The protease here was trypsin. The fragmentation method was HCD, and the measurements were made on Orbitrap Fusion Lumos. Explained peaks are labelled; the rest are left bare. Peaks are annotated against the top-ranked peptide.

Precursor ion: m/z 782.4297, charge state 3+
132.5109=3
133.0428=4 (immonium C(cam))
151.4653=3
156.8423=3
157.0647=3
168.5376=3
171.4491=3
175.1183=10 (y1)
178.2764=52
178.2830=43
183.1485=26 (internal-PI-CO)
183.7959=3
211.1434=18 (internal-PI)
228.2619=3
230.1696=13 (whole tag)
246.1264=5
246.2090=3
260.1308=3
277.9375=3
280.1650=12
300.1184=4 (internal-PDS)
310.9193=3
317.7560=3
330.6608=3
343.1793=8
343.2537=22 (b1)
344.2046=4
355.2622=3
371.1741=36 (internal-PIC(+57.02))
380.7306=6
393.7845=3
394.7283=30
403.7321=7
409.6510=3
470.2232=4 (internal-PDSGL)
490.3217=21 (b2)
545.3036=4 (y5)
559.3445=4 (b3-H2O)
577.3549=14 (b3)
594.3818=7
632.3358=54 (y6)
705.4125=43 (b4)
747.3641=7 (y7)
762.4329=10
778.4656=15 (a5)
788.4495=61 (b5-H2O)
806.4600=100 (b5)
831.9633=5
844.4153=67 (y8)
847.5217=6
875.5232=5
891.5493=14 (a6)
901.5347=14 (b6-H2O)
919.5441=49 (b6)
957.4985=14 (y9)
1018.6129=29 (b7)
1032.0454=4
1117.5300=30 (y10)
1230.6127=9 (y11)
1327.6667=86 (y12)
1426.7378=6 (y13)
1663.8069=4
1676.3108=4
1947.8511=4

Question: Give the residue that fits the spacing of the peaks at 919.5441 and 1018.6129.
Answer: The residue matching the gap of 99.0688 is valine (V), residue mass 99.0684.

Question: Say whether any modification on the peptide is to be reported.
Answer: Yes, a TMT 6/10/11-plex tag on the N-terminus and carbamidomethylation on C10.

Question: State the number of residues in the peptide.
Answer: Peptide length = 19 residues.

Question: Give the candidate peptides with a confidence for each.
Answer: {"(+229.16)-IFSQTIVPIC(+57.02)LPDSGLAER": "99%"}

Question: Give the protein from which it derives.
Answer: Vitamin K-dependent protein C (PROC, Q28278, Canis lupus), residues 309 to 327.